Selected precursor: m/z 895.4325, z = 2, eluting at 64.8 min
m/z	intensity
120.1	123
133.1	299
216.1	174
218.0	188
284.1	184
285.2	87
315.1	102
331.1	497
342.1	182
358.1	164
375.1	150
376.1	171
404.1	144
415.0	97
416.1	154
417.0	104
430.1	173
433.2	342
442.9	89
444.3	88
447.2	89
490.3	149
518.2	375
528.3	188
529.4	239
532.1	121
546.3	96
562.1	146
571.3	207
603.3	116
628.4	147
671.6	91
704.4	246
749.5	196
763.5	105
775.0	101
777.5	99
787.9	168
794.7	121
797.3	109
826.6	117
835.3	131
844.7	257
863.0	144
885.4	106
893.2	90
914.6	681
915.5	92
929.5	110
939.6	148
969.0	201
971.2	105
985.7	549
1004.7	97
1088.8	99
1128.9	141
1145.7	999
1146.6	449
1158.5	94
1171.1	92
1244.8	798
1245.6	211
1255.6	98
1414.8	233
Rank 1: NTC[+57.0215]GIVC[+57.0215]APITLDEAR [99%]
Mass error: +0.3 ppm | Bond coverage: 10 of 15 | Residues whose order the peaks leave open: N1-T2, P9-I10, D13-R16
Assignments:
y4 490.3
y5 603.3
y6 704.4
y8 914.6
y9 985.7
y10 1145.7
y11 1244.8
y13 1414.8
y14^2+ 787.9
b2 216.1
b3 376.1
b4 433.2
b5 546.3
b5-H2O 528.3
b5-NH3 529.4
b6-NH3 628.4
a5 518.2
a7 777.5
y8 isotope 915.5
y10 isotope 1146.6
y11 isotope 1245.6

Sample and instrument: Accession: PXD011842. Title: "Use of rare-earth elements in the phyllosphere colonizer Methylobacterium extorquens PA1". The sample was sourced from Methylorubrum extorquens PA1. Conditions of this sample: strain: PA1; material: bacterial cells. For digestion, trypsin was used. Fragmentation was carried out by HCD, with Orbitrap Fusion as the instrument. Fragments were measured at unit resolution, so match them within 0.5 m/z.